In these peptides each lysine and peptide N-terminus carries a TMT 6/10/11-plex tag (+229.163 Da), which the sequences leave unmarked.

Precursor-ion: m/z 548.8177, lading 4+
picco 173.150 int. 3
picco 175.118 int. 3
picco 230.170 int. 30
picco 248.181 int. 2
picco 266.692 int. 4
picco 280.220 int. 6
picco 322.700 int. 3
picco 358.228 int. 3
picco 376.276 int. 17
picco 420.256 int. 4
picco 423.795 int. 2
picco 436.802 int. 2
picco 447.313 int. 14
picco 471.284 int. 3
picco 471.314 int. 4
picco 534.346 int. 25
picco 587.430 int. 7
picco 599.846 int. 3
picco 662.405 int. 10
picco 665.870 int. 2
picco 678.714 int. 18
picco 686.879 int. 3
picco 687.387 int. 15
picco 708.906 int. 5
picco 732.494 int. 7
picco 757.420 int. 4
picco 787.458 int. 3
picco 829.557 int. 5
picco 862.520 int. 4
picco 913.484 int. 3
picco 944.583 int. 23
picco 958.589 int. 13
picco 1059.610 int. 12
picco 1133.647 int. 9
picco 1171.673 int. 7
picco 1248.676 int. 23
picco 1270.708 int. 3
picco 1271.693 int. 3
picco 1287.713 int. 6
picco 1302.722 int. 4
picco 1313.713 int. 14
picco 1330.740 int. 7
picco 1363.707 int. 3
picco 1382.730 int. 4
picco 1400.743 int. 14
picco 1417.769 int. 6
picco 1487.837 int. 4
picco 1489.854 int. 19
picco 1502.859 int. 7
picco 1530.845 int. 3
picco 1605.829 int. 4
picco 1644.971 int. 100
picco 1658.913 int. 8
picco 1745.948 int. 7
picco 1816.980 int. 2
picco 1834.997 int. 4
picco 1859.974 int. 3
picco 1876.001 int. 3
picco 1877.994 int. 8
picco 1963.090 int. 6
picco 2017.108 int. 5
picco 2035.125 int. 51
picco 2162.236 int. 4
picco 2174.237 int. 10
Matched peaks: 376.276: y(1)+ | 447.313: y(2)+ | 534.346: y(3)+ | 662.405: y(4)+ | 862.520: y(6)+ | 1133.647: y(8)+ | 1248.676: y(9)+ | 1363.707: y(10)+ | 1605.829: y(12)+ | 587.430: b(1)+ | 829.557: b(3)+ | 944.583: b(4)+ | 1059.610: b(5)+ | 1330.740: b(7)+ | 665.870: b(7)++ | 1417.769: b(8)+ | 1530.845: b(9)+ | 1658.913: b(10)+ | 1745.948: b(11)+ | 1816.980: b(12)+ | 322.700: y(4)-H2O++ | 599.846: b(6)-NH3++ | 1313.713: b(7)-NH3+ | 1400.743: b(8)-NH3+ | 757.420: b(9)-NH3++ | 1502.859: a(9)+ | 230.170: whole tag
Peptide: KLEDDRDSLQSAK
Probability correct: 0.99
Precursor error: -0.0 ppm
Source protein: Transport and Golgi organization protein 1 homolog (MIA3, A0A8C0YZV3)
Location: 1527-1539
Taxon: Canis lupus

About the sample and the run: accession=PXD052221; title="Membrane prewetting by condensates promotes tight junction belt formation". Derived from Canis lupus familiaris. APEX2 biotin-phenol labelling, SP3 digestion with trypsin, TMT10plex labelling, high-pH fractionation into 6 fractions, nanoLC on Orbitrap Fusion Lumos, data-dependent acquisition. Sample conditions: strain: MDCK-II. The proteins underwent trypsin digestion. Instrument for these spectra: Orbitrap Fusion Lumos.